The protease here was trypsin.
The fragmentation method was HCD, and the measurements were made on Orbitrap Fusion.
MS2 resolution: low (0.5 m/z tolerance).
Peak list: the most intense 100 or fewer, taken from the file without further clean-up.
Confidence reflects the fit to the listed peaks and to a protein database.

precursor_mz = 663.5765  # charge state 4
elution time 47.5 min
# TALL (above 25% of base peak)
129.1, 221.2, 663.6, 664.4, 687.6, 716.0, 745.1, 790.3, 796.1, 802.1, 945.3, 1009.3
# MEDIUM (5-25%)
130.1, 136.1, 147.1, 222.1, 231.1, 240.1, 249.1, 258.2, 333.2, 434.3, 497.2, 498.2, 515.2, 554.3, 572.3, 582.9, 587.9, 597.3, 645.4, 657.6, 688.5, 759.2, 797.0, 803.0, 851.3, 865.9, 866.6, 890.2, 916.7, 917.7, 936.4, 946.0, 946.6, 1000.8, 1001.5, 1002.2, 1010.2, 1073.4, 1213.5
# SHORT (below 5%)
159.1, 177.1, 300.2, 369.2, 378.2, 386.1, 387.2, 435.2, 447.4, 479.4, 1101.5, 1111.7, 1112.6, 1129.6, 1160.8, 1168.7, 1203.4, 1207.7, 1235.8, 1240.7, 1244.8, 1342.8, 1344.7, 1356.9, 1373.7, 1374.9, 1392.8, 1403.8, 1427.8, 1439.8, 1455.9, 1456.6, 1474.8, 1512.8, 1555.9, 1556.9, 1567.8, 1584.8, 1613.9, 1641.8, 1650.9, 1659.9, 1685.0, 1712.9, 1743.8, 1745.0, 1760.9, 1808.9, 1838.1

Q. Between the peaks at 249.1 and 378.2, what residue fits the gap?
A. Spacing 129.1 -> glutamate (E), residue mass 129.0.

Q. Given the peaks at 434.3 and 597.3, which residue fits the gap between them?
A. The gap amounts to 163.0; the matching residue is tyrosine (Y) at residue mass 163.1.

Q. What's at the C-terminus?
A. Residue: lysine (K).

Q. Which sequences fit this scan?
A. TFEEKQGTEIDGRSISLYYTGEK
Chance of being right: 99%

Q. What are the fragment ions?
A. 221.2 a2, 687.6 y12 2+, 945.3 y17 2+, 129.1 y1-H2O, 745.1 y13 2+, 716.0 y19 3+, 1009.3 y18 2+, 790.3 b14 2+, 249.1 b2, 136.1 Imm-Y, 865.9 y15 2+, 434.3 y4, 597.3 y5, 1073.4 y19 2+ or y9, 147.1 y1, 946.6 b17 2+, 936.4 y17-H2O 2+ or y17-NH3 2+, 333.2 y3, 916.7 y16 2+, 890.2 b16 2+, 231.1 b2-H2O, 497.2 y13 3+, 258.2 y2-H2O, 435.2 y4 isotope, 378.2 b3, 1373.7 y12, 1374.9 y12 isotope

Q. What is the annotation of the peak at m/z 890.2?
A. The identity of the m/z 890.2 peak is b16 2+: the first 16 residues (TFEEKQGTEIDGRSIS), charge 2+.

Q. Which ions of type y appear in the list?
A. y1, y3, y4, y5, y12, y13, y15, y16, y17, y18 and y19.